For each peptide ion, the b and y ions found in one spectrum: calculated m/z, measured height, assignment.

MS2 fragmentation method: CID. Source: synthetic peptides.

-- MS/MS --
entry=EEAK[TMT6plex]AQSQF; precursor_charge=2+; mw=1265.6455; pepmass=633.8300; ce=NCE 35
"mz","Intensity","Ion"
"259.092","30","b2"
"294.145","121","y2"
"330.130","61","b3"
"344.197","121","b4(2+)"
"379.716","121","b5(2+)"
"381.177","273","y3"
"443.745","273","b6(2+)"
"469.269","333","y6(2+)"
"487.261","545","b7(2+)"
"504.787","212","y7(2+)"
"509.235","121","y4"
"551.291","1000","b8(2+)"
"569.309","242","y8(2+)"
"580.273","424","y5"
"687.387","303","b4"
"758.425","242","b5"
"886.483","697","b6"
"937.530","91","y6"
"973.515","242","b7"
"1008.568","61","y7"
"1101.574","30","b8"

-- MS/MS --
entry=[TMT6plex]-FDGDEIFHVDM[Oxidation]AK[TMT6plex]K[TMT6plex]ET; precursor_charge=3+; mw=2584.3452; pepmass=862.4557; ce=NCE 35
"mz","Intensity","Ion"
"377.239","111","b1"
"482.316","111","y4(2+)"
"492.266","852","b2"
"517.834","93","y5(2+)"
"549.287","37","b3"
"591.352","648","y6(2+)"
"595.788","333","b8(2+)"
"606.366","222","y3"
"645.322","296","b9(2+)"
"648.865","148","y7(2+)"
"664.314","1000","b4"
"698.400","259","y8(2+)"
"702.835","407","b10(2+)"
"766.929","407","y9(2+)"
"776.353","241","b11(2+)"
"793.357","574","b5"
"811.872","741","b12(2+)"
"840.463","222","y10(2+)"
"897.005","222","y11(2+)"
"906.441","463","b6"
"961.526","685","y12(2+)"
"963.624","241","y4"
"990.500","204","b13(2+)"
"1019.040","56","y13(2+)"
"1034.661","222","y5"
"1047.551","852","y14(2+)"
"1053.509","796","b7"
"1105.064","259","y15(2+)"
"1169.129","56","b14(2+)"
"1181.696","352","y6"
"1190.568","278","b8"
"1233.651","185","b15(2+)"
"1289.636","130","b9"
"1296.723","130","y7"
"1395.792","74","y8"
"1404.663","833","b10"
"1532.851","19","y9"
"1551.699","37","b11"

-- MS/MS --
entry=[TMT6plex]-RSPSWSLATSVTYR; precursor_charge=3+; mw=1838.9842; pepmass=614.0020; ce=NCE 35
"mz","Intensity","Ion"
"175.119","16","y1"
"193.639","32","b1(2+)"
"237.155","32","b2(2+)"
"313.169","16","y5(2+)"
"329.198","65","b4(2+)"
"338.182","32","y2"
"386.271","48","b1"
"399.211","16","y7(2+)"
"422.237","129","b5(2+)"
"439.230","129","y3"
"465.753","468","b6(2+)"
"473.303","81","b2"
"499.269","113","y9(2+)"
"522.295","468","b7(2+)"
"538.298","210","y4"
"557.814","693","b8(2+)"
"570.356","81","b3"
"592.309","1000","y10(2+)"
"625.330","274","y5"
"635.825","48","y11(2+)"
"651.854","258","b10(2+)"
"657.388","32","b4"
"684.351","65","y12(2+)"
"701.388","145","b11(2+)"
"726.378","597","y6"
"751.912","355","b12(2+)"
"797.415","677","y7"
"833.444","226","b13(2+)"
"843.467","774","b5"
"910.499","145","y8"
"930.500","65","b6"
"997.531","129","y9"
"1043.583","16","b7"
"1114.621","16","b8"
"1183.611","16","y10"
"1367.695","32","y12"

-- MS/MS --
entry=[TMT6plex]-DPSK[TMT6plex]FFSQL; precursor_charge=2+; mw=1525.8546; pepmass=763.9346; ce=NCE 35
"mz","Intensity","Ion"
"345.197","190","b1"
"442.250","30","b2"
"443.774","50","b4(2+)"
"499.797","20","y6(2+)"
"517.308","60","b5(2+)"
"529.282","20","b3"
"543.313","30","y7(2+)"
"590.842","120","b6(2+)"
"591.840","80","y8(2+)"
"634.358","130","b7(2+)"
"641.329","70","y5"
"698.387","1000","b8(2+)"
"886.540","20","b4"
"998.587","20","y6"
"1033.608","10","b5"
"1085.619","30","y7"
"1182.672","280","y8"

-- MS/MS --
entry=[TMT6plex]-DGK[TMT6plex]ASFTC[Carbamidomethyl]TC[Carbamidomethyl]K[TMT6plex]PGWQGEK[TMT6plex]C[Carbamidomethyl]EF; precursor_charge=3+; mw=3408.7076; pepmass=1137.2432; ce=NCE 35
"mz","Intensity","Ion"
"345.197","51","b1"
"733.850","103","y10(2+)"
"759.477","103","b3"
"812.417","308","y4"
"830.514","77","b4"
"912.479","103","y11(2+)"
"917.546","51","b5"
"941.460","51","y5"
"972.518","872","b11(2+)"
"992.495","128","y12(2+)"
"998.481","359","y6"
"1021.044","51","b12(2+)"
"1043.019","154","y13(2+)"
"1049.555","154","b13(2+)"
"1064.614","103","b6"
"1123.034","77","y14(2+)"
"1142.595","51","b14(2+)"
"1165.662","51","b7"
"1173.558","77","y15(2+)"
"1206.624","282","b15(2+)"
"1235.135","77","b16(2+)"
"1247.092","51","y16(2+)"
"1290.608","180","y17(2+)"
"1299.656","282","b17(2+)"
"1312.619","103","y8"
"1325.692","77","b8"
"1369.641","103","y9"
"1426.740","51","b9"
"1466.694","1000","y10"
"1533.266","180","y20(2+)"
"1586.771","51","b10"
"1944.029","77","b11"

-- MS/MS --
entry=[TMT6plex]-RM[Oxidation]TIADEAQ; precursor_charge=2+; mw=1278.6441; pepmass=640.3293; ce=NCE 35
"mz","Intensity","Ion"
"218.114","20","y2"
"386.271","50","b1"
"409.741","20","b5(2+)"
"462.183","10","y4"
"467.255","1000","b6(2+)"
"531.776","320","b7(2+)"
"533.220","30","y5"
"567.295","300","b8(2+)"
"747.352","30","y7"
"818.476","30","b5"
"933.503","40","b6"
"1062.545","30","b7"
"1133.582","70","b8"

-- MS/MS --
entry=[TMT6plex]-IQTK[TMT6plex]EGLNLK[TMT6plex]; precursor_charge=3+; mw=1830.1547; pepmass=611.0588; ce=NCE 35
"mz","Intensity","Ion"
"188.642","62","y1(2+)"
"343.254","375","b1"
"376.276","469","y1"
"451.779","31","y6(2+)"
"465.313","344","b4(2+)"
"471.313","219","b2"
"489.360","344","y2"
"529.834","938","b5(2+)"
"558.345","469","b6(2+)"
"572.361","156","b3"
"603.403","375","y3"
"614.887","125","b7(2+)"
"630.408","281","y7(2+)"
"671.908","1000","b8(2+)"
"680.932","312","y8(2+)"
"716.487","156","y4"
"728.450","594","b9(2+)"
"744.961","812","y9(2+)"
"773.508","719","y5"
"902.551","219","y6"
"1058.661","31","b5"

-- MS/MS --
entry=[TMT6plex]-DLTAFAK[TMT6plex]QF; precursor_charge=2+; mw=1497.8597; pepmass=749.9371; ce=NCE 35
"mz","Intensity","Ion"
"345.197","500","b1"
"458.281","240","b2"
"559.329","320","b3"
"603.368","780","b7(2+)"
"630.366","350","b4"
"651.403","280","y3"
"667.398","1000","b8(2+)"
"722.440","420","y4"
"777.434","350","b5"
"848.472","270","b6"
"869.508","500","y5"
"940.545","480","y6"
"1041.593","490","y7"
"1154.677","390","y8"
"1205.729","40","b7"